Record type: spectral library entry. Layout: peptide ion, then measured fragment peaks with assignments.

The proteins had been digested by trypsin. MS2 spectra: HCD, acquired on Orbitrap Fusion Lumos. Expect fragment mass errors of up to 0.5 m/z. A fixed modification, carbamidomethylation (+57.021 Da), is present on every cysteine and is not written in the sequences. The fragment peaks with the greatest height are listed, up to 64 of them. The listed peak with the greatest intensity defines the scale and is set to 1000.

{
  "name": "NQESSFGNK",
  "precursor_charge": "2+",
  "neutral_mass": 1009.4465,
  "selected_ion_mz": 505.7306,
  "peak_list": [[209.06, 175], [226.13, 378, "b2-NH3"], [243.09, 346, "b2"], [244.14, 114], [261.14, 302, "y2"], [283.15, 142], [296.16, 167], [301.06, 131], [310.17, 121], [318.25, 383, "y3"], [319.26, 77], [320.17, 79, "y6²⁺"], [338.10, 174], [343.29, 197], [355.22, 113, "b3-NH3"], [360.26, 116], [372.21, 99, "b3"], [392.29, 70], [397.22, 79], [401.06, 111], [415.28, 75], [418.45, 75], [419.20, 102], [424.16, 71], [425.23, 78], [431.37, 73], [433.17, 100], [439.93, 418], [441.45, 116], [442.29, 111], [448.41, 136], [450.42, 90], [453.36, 71], [459.35, 111, "b4"], [465.30, 359, "y4"], [466.32, 130, "y4 M+1"], [470.38, 103], [471.38, 81], [476.04, 130], [477.04, 126], [479.47, 176], [480.32, 153], [484.42, 84], [487.31, 95], [488.48, 784], [489.25, 156], [494.37, 84], [496.56, 77], [497.40, 176], [552.32, 310, "y5"], [553.30, 99, "y5 M+1"], [602.37, 93], [622.37, 73, "y6-NH3"], [639.37, 1000, "y6"], [640.35, 403, "y6 M+1"], [750.40, 280, "b7"], [751.38, 200], [752.33, 74], [757.41, 69], [768.40, 991, "y7"], [769.40, 461, "y7 M+1"], [879.42, 211, "y8-NH3"], [906.43, 216], [907.40, 113]]
}
How sure: 0.99

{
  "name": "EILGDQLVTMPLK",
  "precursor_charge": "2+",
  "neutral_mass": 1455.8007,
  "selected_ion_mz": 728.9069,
  "peak_list": [[171.10, 63], [173.09, 159], [183.11, 86], [197.16, 140], [199.19, 72], [211.16, 83], [215.14, 883, "a2"], [216.16, 75], [225.17, 88, "b2-H2O"], [242.22, 71, "y2-H2O"], [243.15, 418, "b2"], [244.13, 249], [245.09, 62], [260.21, 71, "y2"], [286.15, 171], [301.16, 110], [330.17, 64], [338.19, 110, "b3-H2O"], [339.21, 73], [356.38, 67, "b3"], [357.28, 877, "y3"], [358.27, 160, "y3 M+1"], [369.20, 85], [414.29, 237], [415.15, 72], [456.32, 102, "y8-H2O²⁺"], [470.25, 79, "y4-H2O"], [482.32, 63], [485.45, 105], [486.32, 85], [488.30, 254, "y4"], [499.31, 62], [510.32, 100, "b5-H2O"], [527.32, 117], [589.41, 490, "y5"], [590.34, 146, "y5 M+1"], [596.35, 71], [607.69, 74], [628.43, 69, "a6"], [638.31, 92, "b6-H2O"], [688.45, 561, "y6"], [689.43, 147, "y6 M+1"], [702.67, 66], [709.41, 76], [710.44, 93], [745.39, 67], [751.40, 97, "b7-H2O"], [752.50, 77], [801.52, 448, "y7"], [802.49, 134, "y7 M+1"], [858.50, 73], [912.53, 134, "y8-NH3"], [913.59, 63, "y8-NH3 M+1"], [929.58, 186, "y8"], [930.57, 117, "y8 M+1"], [953.53, 77], [1044.63, 242, "y9"], [1045.66, 85, "y9 M+1"], [1101.64, 1000, "y10"], [1102.68, 511, "y10 M+1"], [1213.63, 84], [1214.73, 599, "y11"], [1215.74, 386, "y11 M+1"], [1216.55, 62]]
}
How sure: 0.99

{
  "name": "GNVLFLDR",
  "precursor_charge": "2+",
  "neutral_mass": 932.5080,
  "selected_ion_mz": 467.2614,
  "peak_list": [[155.09, 93, "b2-NH3"], [158.17, 17], [171.49, 24], [172.13, 476, "b2"], [173.12, 45], [175.15, 168, "y1"], [176.14, 12], [185.27, 42], [186.23, 22], [199.17, 13], [201.19, 16], [203.17, 24], [213.18, 26], [214.17, 13], [217.18, 16], [225.50, 13], [226.19, 134], [227.12, 24], [231.19, 19], [233.22, 32], [235.17, 13], [237.18, 20], [242.51, 16], [243.18, 65, "a3"], [254.19, 35, "b3-NH3"], [255.18, 14], [261.23, 33], [271.17, 249, "b3"], [272.16, 39], [273.17, 45, "y2-NH3"], [275.86, 12], [290.17, 47, "y2"], [291.18, 13], [294.25, 14], [319.16, 16], [321.20, 13], [339.28, 131], [340.28, 27], [354.24, 11], [356.27, 14], [367.28, 24, "b4-NH3"], [368.31, 17], [384.31, 18], [386.27, 33, "y3-NH3"], [387.29, 13], [403.30, 188, "y3"], [404.24, 37, "y3 M+1"], [441.43, 14], [449.51, 24], [450.32, 15], [458.53, 18], [486.35, 19], [515.33, 12], [533.32, 40, "y4-NH3"], [534.31, 14, "y4-NH3 M+1"], [550.35, 1000, "y4"], [551.28, 319, "y4 M+1"], [646.36, 22, "y5-NH3"], [663.46, 894, "y5"], [664.38, 375, "y5 M+1"], [665.40, 19], [673.44, 17], [762.49, 227, "y6"], [763.48, 107, "y6 M+1"]]
}
How sure: 0.99

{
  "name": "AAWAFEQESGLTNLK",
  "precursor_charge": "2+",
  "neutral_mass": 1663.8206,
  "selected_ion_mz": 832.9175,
  "peak_list": [[159.05, 1000, "immonium W"], [160.02, 68], [186.97, 123], [230.07, 124], [258.16, 214], [259.14, 103], [260.17, 71], [277.19, 77], [283.18, 62], [284.07, 68], [329.11, 764, "b3"], [330.23, 86], [341.29, 69], [357.23, 84, "y3-NH3"], [360.21, 70], [361.15, 65], [372.28, 76, "a4"], [374.27, 211, "y3"], [400.22, 431, "b4"], [401.22, 132, "b4 M+1"], [405.22, 132], [431.23, 101, "y8²⁺"], [440.15, 59], [458.37, 73, "y4-NH3"], [475.34, 363, "y4"], [476.28, 131, "y4 M+1"], [495.31, 76, "y9²⁺"], [502.30, 112], [519.22, 79, "a5"], [547.33, 133, "b5"], [569.31, 73], [586.34, 79], [588.47, 84, "y5"], [605.28, 77], [645.45, 243, "y6"], [646.37, 77, "y6 M+1"], [648.30, 64, "a6"], [715.39, 60, "y7-NH3"], [732.48, 571, "y7"], [733.39, 150, "y7 M+1"], [753.43, 62], [788.64, 74], [826.40, 100], [843.49, 101, "y8-H2O"], [861.51, 410, "y8"], [862.60, 189, "y8 M+1"], [892.39, 62], [971.65, 125, "y9-H2O"], [972.51, 303, "y9-NH3"], [973.51, 106, "y9-NH3 M+1"], [989.59, 319, "y9"], [990.61, 154, "y9 M+1"], [1073.66, 61], [1074.66, 86], [1100.60, 137, "y10-H2O"], [1101.62, 132], [1118.63, 620, "y10"], [1119.55, 349, "y10 M+1"], [1247.57, 83], [1248.68, 177, "y11-NH3"], [1265.68, 856, "y11"], [1266.71, 374, "y11 M+1"], [1336.70, 495, "y12"], [1337.77, 344, "y12 M+1"]]
}
How sure: 0.99